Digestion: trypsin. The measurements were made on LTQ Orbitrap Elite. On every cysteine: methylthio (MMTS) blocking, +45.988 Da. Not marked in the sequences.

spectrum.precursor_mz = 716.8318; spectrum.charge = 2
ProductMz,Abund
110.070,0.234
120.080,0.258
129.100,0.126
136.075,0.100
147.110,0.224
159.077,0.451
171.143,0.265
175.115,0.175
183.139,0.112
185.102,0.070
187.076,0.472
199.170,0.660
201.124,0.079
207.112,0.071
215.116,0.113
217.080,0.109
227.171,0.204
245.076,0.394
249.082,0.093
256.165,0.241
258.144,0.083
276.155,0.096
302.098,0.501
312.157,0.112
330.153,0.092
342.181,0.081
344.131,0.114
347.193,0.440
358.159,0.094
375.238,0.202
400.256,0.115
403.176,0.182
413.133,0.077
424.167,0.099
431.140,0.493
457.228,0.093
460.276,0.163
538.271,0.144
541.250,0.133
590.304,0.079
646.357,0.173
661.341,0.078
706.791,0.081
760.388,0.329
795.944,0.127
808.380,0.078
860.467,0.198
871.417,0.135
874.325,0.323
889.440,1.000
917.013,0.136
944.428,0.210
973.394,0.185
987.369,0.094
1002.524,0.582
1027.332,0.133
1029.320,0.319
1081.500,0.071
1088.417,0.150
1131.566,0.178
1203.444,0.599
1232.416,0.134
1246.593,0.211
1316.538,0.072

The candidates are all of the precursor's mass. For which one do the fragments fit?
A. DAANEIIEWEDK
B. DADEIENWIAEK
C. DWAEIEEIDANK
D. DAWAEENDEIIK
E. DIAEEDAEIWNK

DADEIENWIAEK, labeled B.

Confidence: secure
Marked peaks: 159.077 -> a2; 258.144 -> y2-18; 276.155 -> y2; 302.098 -> b3; 347.193 -> y3; 358.159 -> int(DEI); 413.133 -> b4-18; 431.140 -> b4; 460.276 -> y4; 646.357 -> y5; 889.440 -> y7; 973.394 -> b8; 1002.524 -> y8; 1131.566 -> y9; 1246.593 -> y10